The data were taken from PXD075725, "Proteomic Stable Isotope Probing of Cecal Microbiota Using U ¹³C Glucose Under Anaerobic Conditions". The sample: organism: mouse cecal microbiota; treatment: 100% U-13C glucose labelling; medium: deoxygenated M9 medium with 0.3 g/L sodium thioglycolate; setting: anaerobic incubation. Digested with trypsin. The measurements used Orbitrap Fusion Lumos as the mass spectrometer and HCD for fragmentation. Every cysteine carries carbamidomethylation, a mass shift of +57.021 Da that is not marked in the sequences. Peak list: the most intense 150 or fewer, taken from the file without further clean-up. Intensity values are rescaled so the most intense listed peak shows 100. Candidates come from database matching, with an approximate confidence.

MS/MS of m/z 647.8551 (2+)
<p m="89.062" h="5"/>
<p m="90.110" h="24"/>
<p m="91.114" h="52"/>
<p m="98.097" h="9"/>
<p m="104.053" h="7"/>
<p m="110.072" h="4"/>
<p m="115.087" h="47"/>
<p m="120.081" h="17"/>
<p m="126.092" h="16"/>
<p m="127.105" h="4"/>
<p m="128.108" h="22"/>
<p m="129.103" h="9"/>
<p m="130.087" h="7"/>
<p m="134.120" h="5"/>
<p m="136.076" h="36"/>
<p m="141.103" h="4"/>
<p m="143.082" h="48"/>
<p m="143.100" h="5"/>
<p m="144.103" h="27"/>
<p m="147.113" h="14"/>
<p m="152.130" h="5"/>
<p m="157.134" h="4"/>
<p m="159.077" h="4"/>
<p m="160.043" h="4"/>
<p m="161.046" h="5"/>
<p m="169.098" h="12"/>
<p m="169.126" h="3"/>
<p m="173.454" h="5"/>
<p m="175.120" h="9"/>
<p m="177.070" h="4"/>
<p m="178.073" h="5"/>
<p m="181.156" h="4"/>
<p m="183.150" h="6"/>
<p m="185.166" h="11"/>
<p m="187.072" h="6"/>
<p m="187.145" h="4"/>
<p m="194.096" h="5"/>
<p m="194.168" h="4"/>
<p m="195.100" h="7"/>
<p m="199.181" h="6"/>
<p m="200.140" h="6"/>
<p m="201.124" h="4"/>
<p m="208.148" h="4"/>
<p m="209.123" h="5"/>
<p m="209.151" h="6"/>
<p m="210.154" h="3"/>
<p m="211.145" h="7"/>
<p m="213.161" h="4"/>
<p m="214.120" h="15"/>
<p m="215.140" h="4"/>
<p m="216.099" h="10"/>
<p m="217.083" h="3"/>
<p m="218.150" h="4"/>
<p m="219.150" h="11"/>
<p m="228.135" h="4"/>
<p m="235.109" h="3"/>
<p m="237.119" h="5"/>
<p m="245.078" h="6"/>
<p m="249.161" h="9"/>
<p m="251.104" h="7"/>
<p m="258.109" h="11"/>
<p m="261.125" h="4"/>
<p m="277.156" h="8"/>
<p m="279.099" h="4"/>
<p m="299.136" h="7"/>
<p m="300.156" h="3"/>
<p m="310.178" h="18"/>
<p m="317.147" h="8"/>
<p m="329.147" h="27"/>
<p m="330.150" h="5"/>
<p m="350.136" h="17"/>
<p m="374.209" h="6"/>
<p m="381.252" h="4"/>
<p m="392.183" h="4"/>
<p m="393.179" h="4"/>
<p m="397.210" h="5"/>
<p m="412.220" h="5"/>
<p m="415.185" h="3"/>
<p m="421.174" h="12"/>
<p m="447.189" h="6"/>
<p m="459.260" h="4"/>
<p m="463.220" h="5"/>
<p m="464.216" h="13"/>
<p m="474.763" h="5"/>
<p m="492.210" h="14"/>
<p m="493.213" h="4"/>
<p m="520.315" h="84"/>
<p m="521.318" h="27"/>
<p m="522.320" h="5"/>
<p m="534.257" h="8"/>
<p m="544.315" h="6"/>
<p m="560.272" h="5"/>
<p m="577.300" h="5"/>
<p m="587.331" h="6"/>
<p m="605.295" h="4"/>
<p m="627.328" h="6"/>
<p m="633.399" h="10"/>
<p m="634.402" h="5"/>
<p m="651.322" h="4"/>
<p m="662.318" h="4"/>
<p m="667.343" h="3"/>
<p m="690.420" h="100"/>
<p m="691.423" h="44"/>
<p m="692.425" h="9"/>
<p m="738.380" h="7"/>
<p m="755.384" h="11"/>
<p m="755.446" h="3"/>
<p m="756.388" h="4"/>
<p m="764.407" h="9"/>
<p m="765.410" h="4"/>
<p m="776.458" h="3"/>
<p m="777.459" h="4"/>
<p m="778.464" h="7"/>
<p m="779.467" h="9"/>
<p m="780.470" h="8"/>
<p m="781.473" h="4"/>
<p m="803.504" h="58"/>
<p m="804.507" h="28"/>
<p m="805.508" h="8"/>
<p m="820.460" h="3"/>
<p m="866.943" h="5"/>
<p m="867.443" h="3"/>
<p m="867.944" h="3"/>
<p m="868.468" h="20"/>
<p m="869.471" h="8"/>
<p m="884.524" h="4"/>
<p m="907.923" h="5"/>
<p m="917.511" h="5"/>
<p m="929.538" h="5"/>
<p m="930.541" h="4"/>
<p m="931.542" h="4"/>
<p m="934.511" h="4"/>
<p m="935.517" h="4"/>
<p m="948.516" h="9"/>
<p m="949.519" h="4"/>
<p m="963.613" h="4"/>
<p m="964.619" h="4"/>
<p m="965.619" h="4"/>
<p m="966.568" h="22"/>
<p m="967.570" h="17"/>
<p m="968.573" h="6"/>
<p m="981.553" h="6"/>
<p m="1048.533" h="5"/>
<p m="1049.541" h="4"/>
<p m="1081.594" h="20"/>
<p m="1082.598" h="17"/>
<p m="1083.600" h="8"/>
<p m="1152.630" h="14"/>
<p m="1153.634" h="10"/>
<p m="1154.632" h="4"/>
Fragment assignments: y1 +K = 147.113; y2 +Y = 310.178; y4 +PL = 520.315; y5 +L = 633.399; y6 +G = 690.420; y7 +L = 803.504; y8 +Y = 966.568; y9 +D = 1081.594; y10 +A = 1152.630; b2 +AA = 143.082; b3 +A = 214.120; b4 +D = 329.147; b5 +Y = 492.210; b6 +L = 605.295; b7 +G = 662.318; y1-H2O = 129.103; y1-NH3 = 130.087; a2 = 115.087; a5 = 464.216; a6 = 577.300; internal-AD-CO = 159.077; internal-LP-CO = 183.150; internal-AD = 187.072; internal-LP = 211.145; internal-YL-CO = 249.161; internal-DY-CO = 251.104; internal-AAD = 258.109; internal-YL = 277.156; internal-DY = 279.099; internal-ADY = 350.136; internal-PLY = 374.209; internal-LGLP = 381.252; internal-DYL = 392.183; internal-AADY = 421.174; internal-ADYL = 463.220; imm. Y = 136.076; b4 isotope = 330.150; b5 isotope = 493.213; y4 isotope = 521.318; y4 2nd isotope = 522.320; y5 isotope = 634.402; y6 isotope = 691.423; y6 2nd isotope = 692.425; y7 isotope = 804.507; y7 2nd isotope = 805.508; y8 isotope = 967.570; y8 2nd isotope = 968.573; y9 isotope = 1082.598; y9 2nd isotope = 1083.600; y10 isotope = 1153.634; y10 2nd isotope = 1154.632
Candidates, best first: {"AAADYLGLPLYK": "99%"}
Molecular formula: C62H95N13O17; Monoisotopic mass: 1293.6969 Da; Error: -1.0 ppm; Share of listed intensity explained: 57%; Backbone bonds with an ion: 9 of 11; Measured neutral mass: 1293.696 Da